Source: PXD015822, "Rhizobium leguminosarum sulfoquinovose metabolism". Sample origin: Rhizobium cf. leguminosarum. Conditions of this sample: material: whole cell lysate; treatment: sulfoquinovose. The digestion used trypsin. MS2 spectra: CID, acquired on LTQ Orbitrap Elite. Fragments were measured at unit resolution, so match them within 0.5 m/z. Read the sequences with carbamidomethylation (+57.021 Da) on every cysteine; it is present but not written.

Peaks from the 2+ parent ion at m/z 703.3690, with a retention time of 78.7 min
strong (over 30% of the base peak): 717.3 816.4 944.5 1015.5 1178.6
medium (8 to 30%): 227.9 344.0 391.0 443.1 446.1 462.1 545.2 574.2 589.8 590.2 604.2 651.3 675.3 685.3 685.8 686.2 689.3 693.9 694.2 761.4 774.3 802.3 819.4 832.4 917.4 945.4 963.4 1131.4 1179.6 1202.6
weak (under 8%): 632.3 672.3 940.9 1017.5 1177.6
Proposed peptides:
#1 NIYAQVIDDVAGK	secure
Elemental formula: C62H100N16O21; Calculated mass: 1404.7249 Da; Backbone bonds with an ion: 9 of 12; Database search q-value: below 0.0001
Fragment matches:
b3 391.0
b4 462.1
y11^2 589.8
b5 590.2
y6 604.2
b6-NH3 672.3
b6 689.3
precursor-H2O^2 694.2
y7 717.3
a7 774.3
b7 802.3
y8 816.4
b8 917.4
y9 944.5
y9 isotope 945.4
y10 1015.5
b10 1131.4
y11 1178.6
y11 isotope 1179.6
b11 1202.6